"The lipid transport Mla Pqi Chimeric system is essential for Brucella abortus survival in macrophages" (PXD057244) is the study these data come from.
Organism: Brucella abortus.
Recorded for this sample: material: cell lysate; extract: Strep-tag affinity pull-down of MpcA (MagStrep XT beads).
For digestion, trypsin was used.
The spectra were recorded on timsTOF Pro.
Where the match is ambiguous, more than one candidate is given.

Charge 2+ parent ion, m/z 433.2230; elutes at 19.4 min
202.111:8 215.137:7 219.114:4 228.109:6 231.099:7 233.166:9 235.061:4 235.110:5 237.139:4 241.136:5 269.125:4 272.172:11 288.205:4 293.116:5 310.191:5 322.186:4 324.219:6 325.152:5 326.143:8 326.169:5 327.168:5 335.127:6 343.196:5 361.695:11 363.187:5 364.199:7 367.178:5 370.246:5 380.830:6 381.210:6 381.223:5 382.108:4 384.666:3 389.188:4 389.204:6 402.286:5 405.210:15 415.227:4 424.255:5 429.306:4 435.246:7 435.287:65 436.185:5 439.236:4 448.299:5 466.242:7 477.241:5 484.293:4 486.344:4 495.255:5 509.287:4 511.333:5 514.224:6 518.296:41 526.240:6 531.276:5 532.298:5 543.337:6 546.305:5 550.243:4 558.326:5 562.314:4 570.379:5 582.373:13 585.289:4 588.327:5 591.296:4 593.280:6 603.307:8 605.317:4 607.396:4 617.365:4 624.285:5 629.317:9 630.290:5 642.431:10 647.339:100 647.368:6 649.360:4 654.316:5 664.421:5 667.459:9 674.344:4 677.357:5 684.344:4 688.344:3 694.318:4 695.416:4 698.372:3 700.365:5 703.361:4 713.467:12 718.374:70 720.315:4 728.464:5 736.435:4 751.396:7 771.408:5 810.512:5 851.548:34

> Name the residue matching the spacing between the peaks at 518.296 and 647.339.
Observed difference: 129.043. Matching residue: glutamate (E). Residue mass: 129.043.

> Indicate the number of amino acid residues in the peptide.
It has 7 residues.

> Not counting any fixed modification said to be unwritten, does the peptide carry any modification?
Modifications to report: none.

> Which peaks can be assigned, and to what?
405.210: y3 | 518.296: y4 | 647.339: y5 | 718.374: y6 | 219.114: b2 | 700.365: y6-18

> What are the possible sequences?
1) FAELTER (confidence 0.95)

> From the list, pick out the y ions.
y3, y4, y5 and y6.